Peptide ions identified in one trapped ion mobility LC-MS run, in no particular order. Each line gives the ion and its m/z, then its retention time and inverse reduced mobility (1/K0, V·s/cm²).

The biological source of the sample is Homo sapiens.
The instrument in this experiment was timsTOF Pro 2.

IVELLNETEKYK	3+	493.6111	57.9	0.853
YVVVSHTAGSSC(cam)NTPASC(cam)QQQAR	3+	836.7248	34.2	0.968
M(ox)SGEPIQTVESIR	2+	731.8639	57.4	1.010
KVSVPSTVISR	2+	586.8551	42.9	0.941
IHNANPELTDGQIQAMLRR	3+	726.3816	61.1	1.007
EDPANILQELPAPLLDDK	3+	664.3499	100.2	0.904
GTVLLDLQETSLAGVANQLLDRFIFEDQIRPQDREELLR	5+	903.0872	105.3	1.097
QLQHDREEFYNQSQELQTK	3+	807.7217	42.6	0.970
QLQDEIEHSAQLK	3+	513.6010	53.6	0.854
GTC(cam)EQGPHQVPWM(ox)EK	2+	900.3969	39.3	1.105
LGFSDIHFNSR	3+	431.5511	62.3	0.802
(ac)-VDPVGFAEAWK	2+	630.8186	94.8	0.967
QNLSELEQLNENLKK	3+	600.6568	60.4	0.908
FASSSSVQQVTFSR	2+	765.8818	54.4	1.043
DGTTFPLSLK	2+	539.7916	71.5	0.886
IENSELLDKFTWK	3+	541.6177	73.0	0.848
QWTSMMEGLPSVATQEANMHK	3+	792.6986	77.1	1.110
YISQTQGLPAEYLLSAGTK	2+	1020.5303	81.4	1.214
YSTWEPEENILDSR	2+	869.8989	72.7	1.106
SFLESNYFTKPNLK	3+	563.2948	66.9	0.889
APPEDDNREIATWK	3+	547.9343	44.8	0.851
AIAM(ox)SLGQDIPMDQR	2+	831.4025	62.4	1.084
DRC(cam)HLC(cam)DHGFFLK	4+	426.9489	48.9	0.796
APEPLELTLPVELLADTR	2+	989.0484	103.4	1.211
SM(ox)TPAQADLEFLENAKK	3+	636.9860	65.8	0.923
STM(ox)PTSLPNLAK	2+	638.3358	52.3	0.979
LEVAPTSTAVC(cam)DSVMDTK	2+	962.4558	65.6	1.169
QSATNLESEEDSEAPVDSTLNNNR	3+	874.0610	56.8	1.006